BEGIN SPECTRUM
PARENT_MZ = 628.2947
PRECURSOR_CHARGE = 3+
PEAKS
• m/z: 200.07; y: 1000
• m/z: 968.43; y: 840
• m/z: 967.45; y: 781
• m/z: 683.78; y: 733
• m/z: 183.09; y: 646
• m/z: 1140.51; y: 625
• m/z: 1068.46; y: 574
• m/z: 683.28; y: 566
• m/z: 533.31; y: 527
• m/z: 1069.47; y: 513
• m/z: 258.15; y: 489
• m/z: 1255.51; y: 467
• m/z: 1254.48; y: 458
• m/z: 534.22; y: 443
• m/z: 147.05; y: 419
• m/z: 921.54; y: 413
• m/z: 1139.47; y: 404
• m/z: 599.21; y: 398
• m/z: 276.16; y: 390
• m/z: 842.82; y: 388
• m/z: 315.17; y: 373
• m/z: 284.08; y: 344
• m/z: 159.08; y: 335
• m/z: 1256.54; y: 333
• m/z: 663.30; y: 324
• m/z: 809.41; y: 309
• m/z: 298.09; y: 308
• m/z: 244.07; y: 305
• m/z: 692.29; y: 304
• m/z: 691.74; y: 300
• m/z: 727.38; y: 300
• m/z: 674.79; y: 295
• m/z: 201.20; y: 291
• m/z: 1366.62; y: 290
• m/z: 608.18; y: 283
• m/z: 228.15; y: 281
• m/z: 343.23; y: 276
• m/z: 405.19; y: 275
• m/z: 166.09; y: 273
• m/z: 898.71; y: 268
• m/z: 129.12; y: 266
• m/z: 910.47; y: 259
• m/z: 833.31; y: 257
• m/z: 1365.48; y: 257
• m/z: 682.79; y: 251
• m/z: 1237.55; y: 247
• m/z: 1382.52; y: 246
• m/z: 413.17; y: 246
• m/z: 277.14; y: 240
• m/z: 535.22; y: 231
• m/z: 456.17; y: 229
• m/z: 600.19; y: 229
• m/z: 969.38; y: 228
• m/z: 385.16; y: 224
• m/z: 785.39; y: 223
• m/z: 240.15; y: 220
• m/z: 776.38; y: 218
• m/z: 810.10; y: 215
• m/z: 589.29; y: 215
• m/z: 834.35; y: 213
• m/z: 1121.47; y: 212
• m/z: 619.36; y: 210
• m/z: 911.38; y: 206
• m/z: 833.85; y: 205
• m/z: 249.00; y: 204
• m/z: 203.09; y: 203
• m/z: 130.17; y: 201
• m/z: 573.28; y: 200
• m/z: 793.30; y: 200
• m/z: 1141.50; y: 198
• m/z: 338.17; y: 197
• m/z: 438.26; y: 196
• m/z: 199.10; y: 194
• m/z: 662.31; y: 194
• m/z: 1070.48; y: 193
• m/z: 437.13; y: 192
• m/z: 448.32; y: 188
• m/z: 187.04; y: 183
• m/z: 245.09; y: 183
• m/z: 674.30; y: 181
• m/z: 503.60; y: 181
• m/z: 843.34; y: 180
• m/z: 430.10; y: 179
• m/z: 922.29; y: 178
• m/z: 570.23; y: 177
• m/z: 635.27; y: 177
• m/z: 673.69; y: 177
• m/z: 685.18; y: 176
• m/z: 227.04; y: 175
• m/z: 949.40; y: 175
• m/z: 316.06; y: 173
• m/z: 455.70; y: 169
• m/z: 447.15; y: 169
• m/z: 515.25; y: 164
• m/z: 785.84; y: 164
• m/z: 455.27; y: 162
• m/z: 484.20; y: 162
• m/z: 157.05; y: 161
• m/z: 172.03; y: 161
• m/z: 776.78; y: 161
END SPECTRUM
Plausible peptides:
#1 AQDSVQDATGTFEKEEK, high
Modified residues: none
Calculated mass: 1881.8592 Da
Precursor error: +1.6 ppm
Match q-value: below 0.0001
From protein: Signal recognition particle receptor FtsY (ftsY, Q118A5)
Residues: 67-83
Neutral mass: 1881.862 Da
Fragment ions: 129.12 = y1-H2O; 147.05 = y1; 172.03 = a2; 183.09 = b2-NH3; 200.07 = b2; 203.09 = y3++; 276.16 = y2; 298.09 = b3-NH3; 315.17 = b3; 405.19 = y3; 455.70 = y7++ or y12-H2O+++; 484.20 = y8++ or b5-NH3; 515.25 = y4-H2O; 533.31 = y4; 570.23 = y10++; 662.31 = y5; 692.29 = y12++; 809.41 = y6; 842.82 = y15++; 910.47 = y7; 967.45 = y8; 1068.46 = y9; 1139.47 = y10; 1237.55 = y11-NH3; 1254.48 = y11; 1382.52 = y12

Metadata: Sampled organism(s): Trichodesmium erythraeum IMS101. The sample: strain: IMS101. The peptides result from digestion with trypsin. Recorded on Orbitrap Fusion. Fragments were measured at unit resolution, so match them within 0.5 m/z.